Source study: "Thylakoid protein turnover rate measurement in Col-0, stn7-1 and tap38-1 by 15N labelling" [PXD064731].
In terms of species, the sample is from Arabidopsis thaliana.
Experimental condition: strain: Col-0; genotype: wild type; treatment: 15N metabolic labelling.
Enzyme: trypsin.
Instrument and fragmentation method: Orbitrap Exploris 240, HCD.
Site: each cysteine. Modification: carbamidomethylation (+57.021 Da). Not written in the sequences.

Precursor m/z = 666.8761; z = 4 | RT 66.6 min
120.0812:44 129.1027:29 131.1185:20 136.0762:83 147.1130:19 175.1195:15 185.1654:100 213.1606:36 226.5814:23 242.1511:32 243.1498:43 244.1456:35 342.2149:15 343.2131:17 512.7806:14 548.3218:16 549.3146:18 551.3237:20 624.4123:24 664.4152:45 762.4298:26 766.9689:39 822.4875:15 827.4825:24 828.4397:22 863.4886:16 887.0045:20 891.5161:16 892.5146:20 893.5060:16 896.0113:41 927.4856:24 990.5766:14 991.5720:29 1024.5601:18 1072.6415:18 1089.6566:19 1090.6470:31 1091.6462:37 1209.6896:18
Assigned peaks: imm(Y) = 136.0762 | b6+ = 664.4152 | y12++ = 762.4298 | y7+ = 927.4856 | b7+ = 827.4825 | b5+ = 551.3237 | y9-CH4SO+ = 1089.6566 | b9-H2O+ = 1024.5601 | y7-CH4SO+ = 863.4886 | y1+ = 175.1195 | b9-H2O++ = 512.7806
Peptide: RPIPSIYNTVLQELIVQQHLM(ox)R
Match confidence: 90%
PTMs: oxidation on M21; Molecular formula: C119H198N34O33S; Calculated mass: 2663.4581 Da; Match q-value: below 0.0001; Protein's organism: Arabidopsis thaliana; Order not fixed by the main ion series: R1-S5, N8-V10, L11-I15, V16-M21